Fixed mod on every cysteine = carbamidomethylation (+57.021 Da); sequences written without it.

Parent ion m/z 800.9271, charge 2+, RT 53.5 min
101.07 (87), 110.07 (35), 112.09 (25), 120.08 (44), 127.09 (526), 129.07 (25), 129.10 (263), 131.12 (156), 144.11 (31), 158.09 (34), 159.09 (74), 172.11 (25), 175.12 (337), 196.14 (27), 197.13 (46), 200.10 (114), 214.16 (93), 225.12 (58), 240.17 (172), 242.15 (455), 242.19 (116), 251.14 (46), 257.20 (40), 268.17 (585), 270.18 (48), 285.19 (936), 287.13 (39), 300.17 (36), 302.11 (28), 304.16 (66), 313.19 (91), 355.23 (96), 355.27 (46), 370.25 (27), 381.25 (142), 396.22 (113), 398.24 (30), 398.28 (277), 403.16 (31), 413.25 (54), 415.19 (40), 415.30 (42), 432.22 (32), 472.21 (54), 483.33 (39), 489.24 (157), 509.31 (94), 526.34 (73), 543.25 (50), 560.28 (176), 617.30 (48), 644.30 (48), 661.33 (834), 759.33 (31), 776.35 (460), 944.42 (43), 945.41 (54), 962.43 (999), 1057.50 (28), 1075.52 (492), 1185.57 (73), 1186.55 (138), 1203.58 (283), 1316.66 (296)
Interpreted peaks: 101.07 [Imm-Q] | 112.09 [Imm-R-NH3] | 129.07 [int AG] | 129.10 [a1] | 158.09 [y1-NH3] | 159.09 [Imm-W] | 175.12 [y1] | 214.16 [int LQ-CO] | 242.15 [int LQ] | 242.19 [int KL] | 257.20 [a2] | 268.17 [b2-NH3] | 285.19 [b2] | 287.13 [y2-NH3] | 300.17 [int IW] | 302.11 [int WD] | 304.16 [y2] | 355.23 [int LQI] | 370.25 [int KLQ] | 381.25 [b3-NH3] | 398.28 [b3] | 403.16 [int WDT] | 413.25 [b6^2] | 415.19 [y3-NH3] | 432.22 [y3] | 472.21 [y4-NH3] | 483.33 [int KLQI] | 489.24 [y4] | 509.31 [b4-NH3] | 526.34 [b4] | 543.25 [y5-NH3] | 560.28 [y5] | 644.30 [y6-NH3] | 661.33 [y6] | 759.33 [y7-NH3] | 776.35 [y7] | 944.42 [y8-H2O] | 945.41 [y8-NH3] | 962.43 [y8] | 1057.50 [y9-H2O] | 1075.52 [y9] | 1185.57 [y10-H2O] | 1186.55 [y10-NH3] | 1203.58 [y10] | 1316.66 [y11]
Suggested sequence: (carb)-IKLQIWDTAGQER - moderate, 65%; (carb)-IKIQLWDTAGQER - very low, 15%; (carb)-IKLQLWDTAGQER - very low, 15%
Leucine and isoleucine cannot be told apart here.

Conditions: The biological source of the sample is Homo sapiens. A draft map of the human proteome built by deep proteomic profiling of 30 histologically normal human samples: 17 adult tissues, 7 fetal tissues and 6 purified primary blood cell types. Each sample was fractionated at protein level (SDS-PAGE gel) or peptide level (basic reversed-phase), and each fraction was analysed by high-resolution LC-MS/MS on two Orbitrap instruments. Conditions of this sample: clinical group: histologically normal; time: adult; material: monocytes; extract: SDS-PAGE gel protein fractionation; method: gel fractionation, LTQ Orbitrap Velos; fraction: 10. The proteins were cleaved with trypsin. Dissociation method: HCD.